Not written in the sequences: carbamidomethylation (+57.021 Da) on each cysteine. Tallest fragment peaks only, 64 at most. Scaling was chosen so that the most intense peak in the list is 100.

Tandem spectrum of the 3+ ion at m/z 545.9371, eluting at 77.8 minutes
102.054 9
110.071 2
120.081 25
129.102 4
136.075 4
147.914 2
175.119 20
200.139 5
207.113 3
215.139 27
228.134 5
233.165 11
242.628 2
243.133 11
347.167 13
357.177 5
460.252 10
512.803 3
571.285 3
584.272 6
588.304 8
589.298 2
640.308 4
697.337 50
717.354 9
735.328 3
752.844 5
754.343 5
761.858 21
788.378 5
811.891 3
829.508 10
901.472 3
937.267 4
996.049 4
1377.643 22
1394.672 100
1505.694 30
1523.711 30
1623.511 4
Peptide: LENLENLAEQLGDR + a sodium ion in place of a proton (+21.982 Da) (site open) (fairly confident)
Protein: Male fertility factor kl5 (kl-5, Q5LJN5)
Protein positions: 244-257
Taxon: Drosophila melanogaster
Marked peaks: E immonium (102.054) | y1 (175.119) | internal NL-CO (200.139) | a2 (215.139) | internal NL (228.134) | b2 (243.133) | y3 (347.167) | b3 (357.177) | y4 (460.252) | y5-NH3 (571.285) | y5 (588.304) | y12++ (697.337) | y6 (717.354) | b6 (735.328) | y13++ (761.858) | y8 (901.472) | y13-NH3 (1505.694)

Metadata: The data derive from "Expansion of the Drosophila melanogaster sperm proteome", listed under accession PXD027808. Biological source: Drosophila melanogaster. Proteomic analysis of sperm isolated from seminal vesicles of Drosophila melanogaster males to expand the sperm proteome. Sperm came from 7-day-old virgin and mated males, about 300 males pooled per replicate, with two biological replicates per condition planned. Sample conditions: strain: w1118; material: sperm from seminal vesicles; time: 7 days old; medium: cornmeal medium. Digestion enzyme: trypsin. Tandem mass spectra were obtained on Q Exactive.